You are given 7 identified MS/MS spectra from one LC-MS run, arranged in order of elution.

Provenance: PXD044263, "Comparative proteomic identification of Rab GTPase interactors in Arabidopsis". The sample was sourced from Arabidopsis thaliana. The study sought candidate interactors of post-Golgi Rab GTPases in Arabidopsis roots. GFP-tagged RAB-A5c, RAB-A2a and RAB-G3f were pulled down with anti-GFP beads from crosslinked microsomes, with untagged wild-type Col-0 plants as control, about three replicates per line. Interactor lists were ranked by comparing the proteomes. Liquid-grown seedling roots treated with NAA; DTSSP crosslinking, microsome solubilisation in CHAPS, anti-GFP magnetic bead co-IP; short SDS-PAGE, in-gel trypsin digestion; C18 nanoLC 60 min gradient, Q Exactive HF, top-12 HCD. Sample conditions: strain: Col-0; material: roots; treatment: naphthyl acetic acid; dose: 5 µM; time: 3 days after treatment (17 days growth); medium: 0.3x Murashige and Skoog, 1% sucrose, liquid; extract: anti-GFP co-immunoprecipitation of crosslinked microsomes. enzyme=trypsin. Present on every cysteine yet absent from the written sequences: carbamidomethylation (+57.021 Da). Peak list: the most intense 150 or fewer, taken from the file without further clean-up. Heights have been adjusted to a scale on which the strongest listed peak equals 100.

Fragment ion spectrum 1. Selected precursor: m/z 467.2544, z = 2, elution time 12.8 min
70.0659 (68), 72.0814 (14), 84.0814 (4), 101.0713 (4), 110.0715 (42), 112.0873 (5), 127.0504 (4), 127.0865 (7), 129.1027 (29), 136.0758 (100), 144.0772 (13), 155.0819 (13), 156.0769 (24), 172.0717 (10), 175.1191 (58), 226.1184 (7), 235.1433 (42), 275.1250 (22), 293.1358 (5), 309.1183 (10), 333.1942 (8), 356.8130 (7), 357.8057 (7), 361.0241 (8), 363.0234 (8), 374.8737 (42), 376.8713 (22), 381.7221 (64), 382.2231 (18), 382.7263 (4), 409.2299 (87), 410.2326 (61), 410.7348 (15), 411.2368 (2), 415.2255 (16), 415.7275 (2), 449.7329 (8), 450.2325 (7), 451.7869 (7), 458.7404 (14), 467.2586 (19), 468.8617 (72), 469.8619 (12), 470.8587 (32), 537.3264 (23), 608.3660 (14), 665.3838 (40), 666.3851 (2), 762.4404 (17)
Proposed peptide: NGPGAKPHR (high)
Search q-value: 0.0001
Peak labels:
- y3, 409.2299
- imm P, 70.0659
- y7²⁺, 381.7221
- y1, 175.1191
- imm H, 110.0715
- y6, 665.3838
- y4, 537.3264
- y7²⁺ 13C, 382.2231
- y7, 762.4404
- y5, 608.3660
- precursor-NH3²⁺, 458.7404
- a2, 144.0772
- int. GP, 155.0819
- b2, 172.0717
- b4-NH3, 309.1183
- y6²⁺, 333.1942
- int. GP-CO, 127.0865
- int. PGA, 226.1184
- imm R-NH3, 112.0873
- y7²⁺ 13C2, 382.7263
- imm K-NH3, 84.0814
- y6 13C, 666.3851

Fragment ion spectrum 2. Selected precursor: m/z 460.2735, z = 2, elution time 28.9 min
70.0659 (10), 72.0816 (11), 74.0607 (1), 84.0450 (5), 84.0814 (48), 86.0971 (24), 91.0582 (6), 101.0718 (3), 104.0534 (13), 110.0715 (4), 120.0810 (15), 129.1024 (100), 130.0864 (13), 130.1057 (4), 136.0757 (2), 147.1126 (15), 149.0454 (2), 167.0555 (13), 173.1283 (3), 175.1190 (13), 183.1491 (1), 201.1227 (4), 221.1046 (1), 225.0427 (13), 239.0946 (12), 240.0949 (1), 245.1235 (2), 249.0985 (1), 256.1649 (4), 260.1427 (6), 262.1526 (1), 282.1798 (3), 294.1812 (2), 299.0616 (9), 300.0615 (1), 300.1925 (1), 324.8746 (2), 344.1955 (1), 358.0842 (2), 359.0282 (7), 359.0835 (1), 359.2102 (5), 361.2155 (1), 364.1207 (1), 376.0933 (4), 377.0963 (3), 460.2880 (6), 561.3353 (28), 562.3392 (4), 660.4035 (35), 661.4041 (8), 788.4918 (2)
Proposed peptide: MKVTVVSR (high)
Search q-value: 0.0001
Peak labels:
- imm K-NH3, 84.0814
- y6, 660.4035
- y5, 561.3353
- imm M, 104.0534
- y1, 175.1190
- imm V, 72.0816
- y6 13C, 661.4041
- b2, 260.1427
- b3, 359.2102
- y5 13C, 562.3392
- int. VTV-H2O, 282.1798
- y2-NH3, 245.1235
- y7, 788.4918
- y3, 361.2155
- y3-NH3, 344.1955
- int. VTV, 300.1925
- imm T, 74.0607
- y2, 262.1526

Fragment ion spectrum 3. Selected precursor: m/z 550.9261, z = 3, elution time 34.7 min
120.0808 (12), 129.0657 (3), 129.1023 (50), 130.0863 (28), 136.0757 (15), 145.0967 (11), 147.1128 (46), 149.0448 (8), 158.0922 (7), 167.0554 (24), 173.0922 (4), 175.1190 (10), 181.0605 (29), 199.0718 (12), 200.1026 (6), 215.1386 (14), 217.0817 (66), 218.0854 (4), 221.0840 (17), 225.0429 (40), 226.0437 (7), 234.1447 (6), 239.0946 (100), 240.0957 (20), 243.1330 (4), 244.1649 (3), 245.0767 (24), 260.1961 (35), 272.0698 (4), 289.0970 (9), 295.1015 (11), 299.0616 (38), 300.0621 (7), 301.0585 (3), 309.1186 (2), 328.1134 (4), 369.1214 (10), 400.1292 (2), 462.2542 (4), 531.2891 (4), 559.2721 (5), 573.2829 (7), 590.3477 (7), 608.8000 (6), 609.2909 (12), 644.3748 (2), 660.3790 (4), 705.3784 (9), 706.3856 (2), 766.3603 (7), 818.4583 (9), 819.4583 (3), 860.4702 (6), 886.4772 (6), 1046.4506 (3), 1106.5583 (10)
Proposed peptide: DETAQCQLDKSDLK (high)
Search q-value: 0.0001
Peak labels:
- a2, 217.0817
- y1-H2O, 129.1023
- y1, 147.1128
- y2, 260.1961
- y1-NH3, 130.0863
- b2, 245.0767
- y10-NH3²⁺, 609.2909
- y9, 1106.5583
- y6, 705.3784
- y7, 818.4583
- y5, 590.3477
- y10-H2O²⁺, 608.8000
- y4, 462.2542
- a2 13C, 218.0854
- b3-H2O, 328.1134
- y7 13C, 819.4583
- y6 13C, 706.3856

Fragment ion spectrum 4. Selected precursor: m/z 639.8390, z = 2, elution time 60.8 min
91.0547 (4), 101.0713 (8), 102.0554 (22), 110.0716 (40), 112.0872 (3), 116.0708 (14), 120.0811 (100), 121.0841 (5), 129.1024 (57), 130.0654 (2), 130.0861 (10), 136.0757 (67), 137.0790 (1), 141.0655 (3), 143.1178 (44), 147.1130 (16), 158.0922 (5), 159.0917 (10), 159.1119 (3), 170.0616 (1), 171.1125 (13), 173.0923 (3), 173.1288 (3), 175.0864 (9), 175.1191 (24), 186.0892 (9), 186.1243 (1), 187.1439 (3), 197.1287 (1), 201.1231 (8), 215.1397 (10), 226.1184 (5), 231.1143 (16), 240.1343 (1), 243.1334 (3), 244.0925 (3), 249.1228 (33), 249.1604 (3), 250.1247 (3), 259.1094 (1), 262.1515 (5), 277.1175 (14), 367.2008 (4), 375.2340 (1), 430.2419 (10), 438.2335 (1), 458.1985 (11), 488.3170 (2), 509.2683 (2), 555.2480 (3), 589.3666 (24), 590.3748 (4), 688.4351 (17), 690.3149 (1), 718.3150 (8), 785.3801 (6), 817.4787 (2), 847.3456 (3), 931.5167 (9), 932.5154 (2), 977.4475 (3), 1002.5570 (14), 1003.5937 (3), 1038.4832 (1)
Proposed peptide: EFANEVTLLSR (high)
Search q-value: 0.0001
Peak labels:
- imm F, 120.0811
- a2, 249.1228
- y1, 175.1191
- y5, 589.3666
- a1, 102.0554
- y6, 688.4351
- y9, 1002.5570
- b2, 277.1175
- y8, 931.5167
- imm F 13C, 121.0841
- y1-NH3, 158.0922
- y2, 262.1515
- y5 13C, 590.3748
- imm R-NH3, 112.0872
- a2 13C, 250.1247
- y7, 817.4787
- y8 13C, 932.5154
- y4, 488.3170
- y3, 375.2340
- b6, 690.3149
- b2-H2O, 259.1094
Probably co-isolated: DRGEPYESSIFEAAGYK, 3+, precursor 640.30. Ions: y1 147.1130, y4 438.2335, b4 458.1985, y5 509.2683, b5 555.2480, b6 718.3150, y7 785.3801

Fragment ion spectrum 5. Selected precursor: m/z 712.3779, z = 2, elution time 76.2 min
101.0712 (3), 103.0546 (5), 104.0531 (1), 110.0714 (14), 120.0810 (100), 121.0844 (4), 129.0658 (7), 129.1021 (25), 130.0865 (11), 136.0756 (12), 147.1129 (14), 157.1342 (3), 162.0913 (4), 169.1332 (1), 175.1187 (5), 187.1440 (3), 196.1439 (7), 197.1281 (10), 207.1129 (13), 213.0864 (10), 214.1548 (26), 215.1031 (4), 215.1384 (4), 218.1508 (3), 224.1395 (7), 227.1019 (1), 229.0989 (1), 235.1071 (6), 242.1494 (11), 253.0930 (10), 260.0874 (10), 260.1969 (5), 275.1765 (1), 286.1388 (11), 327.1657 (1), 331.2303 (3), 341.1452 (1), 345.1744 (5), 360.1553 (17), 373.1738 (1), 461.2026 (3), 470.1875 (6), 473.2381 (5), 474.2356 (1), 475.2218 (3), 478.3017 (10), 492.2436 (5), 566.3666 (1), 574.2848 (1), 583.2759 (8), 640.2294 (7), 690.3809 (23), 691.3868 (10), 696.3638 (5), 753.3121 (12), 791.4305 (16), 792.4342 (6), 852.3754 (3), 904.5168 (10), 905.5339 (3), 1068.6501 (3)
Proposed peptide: FSDGLITPDFLAK (high)
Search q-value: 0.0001
Peak labels:
- imm F, 120.0810
- y1-H2O, 129.1021
- y6, 690.3809
- int. PDF, 360.1553
- y7, 791.4305
- y1, 147.1129
- a2, 207.1129
- y1-NH3, 130.0865
- int. DGL, 286.1388
- y6 13C, 691.3868
- int. IT-H2O, 197.1281
- int. SDG, 260.0874
- y4, 478.3017
- int. PD, 213.0864
- y8, 904.5168
- y7 13C, 792.4342
- b2, 235.1071
- int. PDFL, 473.2381
- imm F 13C, 121.0844
- int. IT, 215.1384
- y2, 218.1508
- int. TPDF, 461.2026
- y3, 331.2303
- int. IT-CO, 187.1440
- int. SDGL, 373.1738

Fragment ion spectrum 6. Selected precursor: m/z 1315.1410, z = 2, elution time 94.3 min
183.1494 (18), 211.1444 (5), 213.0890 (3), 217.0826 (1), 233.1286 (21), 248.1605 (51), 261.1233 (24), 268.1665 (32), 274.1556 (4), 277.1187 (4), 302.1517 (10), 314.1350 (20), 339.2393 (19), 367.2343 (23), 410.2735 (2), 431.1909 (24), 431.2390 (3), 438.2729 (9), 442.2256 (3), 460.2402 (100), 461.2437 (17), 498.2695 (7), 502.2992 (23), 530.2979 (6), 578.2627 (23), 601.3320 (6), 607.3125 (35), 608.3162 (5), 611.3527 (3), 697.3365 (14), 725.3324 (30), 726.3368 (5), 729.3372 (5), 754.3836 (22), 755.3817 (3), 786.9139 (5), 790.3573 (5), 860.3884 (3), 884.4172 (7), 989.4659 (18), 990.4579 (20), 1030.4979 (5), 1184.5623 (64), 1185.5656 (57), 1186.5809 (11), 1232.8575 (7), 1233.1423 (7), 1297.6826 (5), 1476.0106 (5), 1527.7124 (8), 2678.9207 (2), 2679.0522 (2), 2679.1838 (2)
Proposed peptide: YPIGVASEGDITELPGFEFFPDTK (fairly high)
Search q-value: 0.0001
Peak labels:
- y4, 460.2402
- y10, 1184.5623
- y10 13C, 1185.5656
- y2, 248.1605
- y5, 607.3125
- int. PIG, 268.1665
- int. PGFEFF, 725.3324
- int. PGFE, 431.1909
- b2, 261.1233
- a5, 502.2992
- int. PGFEF, 578.2627
- int. PIGV, 367.2343
- y6, 754.3836
- a2, 233.1286
- int. PDT, 314.1350
- b10, 989.4659
- int. PI-CO, 183.1494
- y4 13C, 461.2437
- int. PGF, 302.1517
- int. PIGVA, 438.2729
- y13, 1527.7124
- b5, 530.2979
- b6, 601.3320
- y8, 1030.4979
- int. PGFEFF 13C, 726.3368
- y5 13C, 608.3162
- int. PI, 211.1444
- int. FE, 277.1187
- y6 13C, 755.3817
- y4-H2O, 442.2256
- int. PD, 213.0890
- int. SE, 217.0826

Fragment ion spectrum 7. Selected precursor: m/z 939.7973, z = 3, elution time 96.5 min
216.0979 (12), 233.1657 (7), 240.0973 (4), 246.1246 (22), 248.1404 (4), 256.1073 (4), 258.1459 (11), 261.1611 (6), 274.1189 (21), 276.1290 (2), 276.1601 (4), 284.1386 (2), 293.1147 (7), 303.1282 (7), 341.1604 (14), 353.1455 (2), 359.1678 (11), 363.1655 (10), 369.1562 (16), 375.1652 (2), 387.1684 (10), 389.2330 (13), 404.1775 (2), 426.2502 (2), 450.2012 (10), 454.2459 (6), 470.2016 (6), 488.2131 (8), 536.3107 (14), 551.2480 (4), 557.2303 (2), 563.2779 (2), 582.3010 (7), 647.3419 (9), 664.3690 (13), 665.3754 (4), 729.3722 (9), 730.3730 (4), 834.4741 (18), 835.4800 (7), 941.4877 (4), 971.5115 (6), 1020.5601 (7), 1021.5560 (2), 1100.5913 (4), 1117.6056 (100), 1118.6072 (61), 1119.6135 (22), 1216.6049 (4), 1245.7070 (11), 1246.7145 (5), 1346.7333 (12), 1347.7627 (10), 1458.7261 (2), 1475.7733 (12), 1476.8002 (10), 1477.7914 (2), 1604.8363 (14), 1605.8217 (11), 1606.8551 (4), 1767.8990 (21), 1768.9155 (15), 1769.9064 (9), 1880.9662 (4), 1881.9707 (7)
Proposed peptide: (ac)-ASWTSSQFLYEETKPWGIQFLEK (high)
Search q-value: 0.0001
Peak labels:
- y9, 1117.6056
- y9 13C, 1118.6072
- y9 13C2, 1119.6135
- int. SW-CO, 246.1246
- y14, 1767.8990
- int. SW, 274.1189
- y7, 834.4741
- b3-H2O, 369.1562
- y14 13C, 1768.9155
- y4, 536.3107
- y13, 1604.8363
- int. PWG, 341.1604
- y3, 389.2330
- y5, 664.3690
- y12, 1475.7733
- y11, 1346.7333
- int. SQ, 216.0979
- a3, 359.1678
- y10, 1245.7070
- y2-H2O, 258.1459
- b3, 387.1684
- int. SQF, 363.1655
- int. SSQF, 450.2012
- y14 13C2, 1769.9064
- y5-NH3, 647.3419
- int. PWGIQF, 729.3722
- b4, 488.2131
- int. YE, 293.1147
- y7 13C, 835.4800
- y8, 1020.5601
- int. PWGIQ, 582.3010
- y15 13C, 1881.9707
- int. SSQ, 303.1282
- int. FL-CO, 233.1657
- int. PWGI, 454.2459
- int. FL, 261.1611
- b4-H2O, 470.2016
- y10 13C, 1246.7145
- y15, 1880.9662
- int. SW-H2O, 256.1073
- y5 13C, 665.3754
- int. PWGIQF 13C, 730.3730
- y2, 276.1601
- y9-NH3, 1100.5913
- int. TSSQ, 404.1775
- int. PW, 284.1386
- y8 13C, 1021.5560
- b5-H2O, 557.2303
- int. SWT, 375.1652